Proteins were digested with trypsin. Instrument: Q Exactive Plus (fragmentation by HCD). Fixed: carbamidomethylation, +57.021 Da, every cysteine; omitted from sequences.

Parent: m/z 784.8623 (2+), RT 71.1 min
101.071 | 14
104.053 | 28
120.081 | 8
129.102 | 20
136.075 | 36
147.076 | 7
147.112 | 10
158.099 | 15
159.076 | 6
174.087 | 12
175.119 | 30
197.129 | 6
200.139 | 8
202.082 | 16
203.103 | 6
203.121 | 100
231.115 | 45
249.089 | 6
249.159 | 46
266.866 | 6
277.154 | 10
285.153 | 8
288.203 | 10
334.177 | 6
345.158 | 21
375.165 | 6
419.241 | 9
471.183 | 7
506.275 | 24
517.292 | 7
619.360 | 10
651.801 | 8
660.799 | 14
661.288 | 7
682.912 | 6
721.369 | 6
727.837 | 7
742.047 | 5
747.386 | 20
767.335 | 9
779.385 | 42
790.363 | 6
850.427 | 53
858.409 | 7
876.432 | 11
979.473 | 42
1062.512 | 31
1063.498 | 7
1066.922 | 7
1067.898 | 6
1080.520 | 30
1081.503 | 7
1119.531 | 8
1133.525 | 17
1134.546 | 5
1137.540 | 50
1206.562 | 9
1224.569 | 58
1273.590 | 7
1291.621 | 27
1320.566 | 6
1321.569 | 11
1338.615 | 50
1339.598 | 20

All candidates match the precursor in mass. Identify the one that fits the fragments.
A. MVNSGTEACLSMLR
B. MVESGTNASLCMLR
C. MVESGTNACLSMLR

Answer: A
How many b and y ions match? 14 for A, 7 for B and 9 for C.

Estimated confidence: confident, 99%
Fragment assignments: {"203.121": "a2", "1224.569": "y11", "850.427": "y7", "1137.540": "y10", "1338.615": "y12", "231.115": "b2", "779.385": "y6", "979.473": "y8", "1062.512": "y9-H2O", "1080.520": "y9", "175.119": "y1", "104.053": "imm. M", "506.275": "y4", "345.158": "b3", "202.082": "NS internal", "660.799": "y12-H2O^2+", "174.087": "NS-CO internal", "619.360": "y5", "288.203": "y2", "419.241": "y3", "1206.562": "y11-H2O", "1119.531": "y10-H2O", "1063.498": "y9-NH3", "159.076": "GT internal"}